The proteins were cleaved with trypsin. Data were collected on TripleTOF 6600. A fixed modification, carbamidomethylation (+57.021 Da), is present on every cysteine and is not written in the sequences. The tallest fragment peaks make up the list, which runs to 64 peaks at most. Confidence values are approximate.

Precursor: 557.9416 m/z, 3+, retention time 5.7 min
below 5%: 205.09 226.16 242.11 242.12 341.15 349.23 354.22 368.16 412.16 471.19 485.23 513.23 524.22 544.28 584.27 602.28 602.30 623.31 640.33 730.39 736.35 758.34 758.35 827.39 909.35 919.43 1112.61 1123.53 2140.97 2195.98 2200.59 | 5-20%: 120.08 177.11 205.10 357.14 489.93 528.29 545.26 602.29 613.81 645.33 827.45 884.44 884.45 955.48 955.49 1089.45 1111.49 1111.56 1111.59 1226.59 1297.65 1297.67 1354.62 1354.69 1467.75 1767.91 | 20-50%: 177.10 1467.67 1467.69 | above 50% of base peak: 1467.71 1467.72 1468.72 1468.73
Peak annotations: 545.26 y5 | 602.29 y6 +G | 730.39 y7 +K | 827.45 y8 +P | 884.45 y9 +G | 955.49 y10 +A | 1111.59 y12 +GV | 1226.59 y13 +D | 613.81 y13++ | 1297.65 y14 +A | 1354.69 y15 +G | 1467.72 y16 +P(ox) | 205.09 b2 +GF | 584.27 y6-H2O | 640.33 y14-H2O++ | 177.10 a2 | 513.23 int P(ox)GADGV | 120.08 imm F | 1468.72 y16 13C | 1468.73 y16 13C
First choice: GFP(ox)GADGVAGPKGP(ox)AGER
Chance of being right: 70%
Next best: another sequence or form - 30%